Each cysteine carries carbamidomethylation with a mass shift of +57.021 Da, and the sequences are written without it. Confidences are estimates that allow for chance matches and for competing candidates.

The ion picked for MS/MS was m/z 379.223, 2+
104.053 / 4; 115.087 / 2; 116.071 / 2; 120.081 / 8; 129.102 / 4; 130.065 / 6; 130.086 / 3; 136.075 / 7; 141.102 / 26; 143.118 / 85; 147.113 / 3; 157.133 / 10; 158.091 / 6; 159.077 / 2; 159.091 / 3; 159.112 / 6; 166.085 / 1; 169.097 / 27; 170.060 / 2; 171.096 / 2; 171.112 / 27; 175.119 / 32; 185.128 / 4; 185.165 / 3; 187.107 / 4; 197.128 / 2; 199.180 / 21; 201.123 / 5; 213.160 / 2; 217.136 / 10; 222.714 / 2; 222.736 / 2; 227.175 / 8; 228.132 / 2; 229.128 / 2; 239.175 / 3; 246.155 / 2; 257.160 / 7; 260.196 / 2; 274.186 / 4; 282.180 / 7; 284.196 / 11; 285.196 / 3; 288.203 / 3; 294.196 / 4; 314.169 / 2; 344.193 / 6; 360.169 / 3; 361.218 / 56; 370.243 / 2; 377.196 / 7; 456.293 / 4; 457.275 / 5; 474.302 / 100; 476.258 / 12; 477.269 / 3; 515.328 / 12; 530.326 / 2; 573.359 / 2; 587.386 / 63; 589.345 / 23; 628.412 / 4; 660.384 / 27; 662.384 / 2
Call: PALVMAR (confidence 0.99)
Modified residues: none
Chemical formula: C33H60N10O8S
Theoretical neutral mass: 756.4316 Da
Explained intensity: 26%
Bonds covered: 6 of 6
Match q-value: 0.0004
Measured neutral mass: 756.431 Da
What each peak is:
- imm M, 104.053
- a(2)+, 141.102
- y(1)-NH3+, 158.091
- b(2)+, 169.097
- y(1)+, 175.119
- y(2)-NH3+, 229.128
- y(2)+, 246.155
- b(3)+, 282.180
- int. ALV, 284.196
- y(3)-NH3+, 360.169
- y(3)+, 377.196
- y(4)+, 476.258
- y(5)+, 589.345
- y(6)+, 660.384

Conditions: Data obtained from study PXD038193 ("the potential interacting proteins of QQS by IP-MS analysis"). Organism(s): Arabidopsis thaliana. Conditions of this sample: material: anthers; time: flower stage 12-15; genotype: QQS overexpression (35S:QQS-GFP); extract: anti-GFP immunoprecipitation. Protein digestion was performed with trypsin. MS instrument: LTQ | fragmentation: HCD.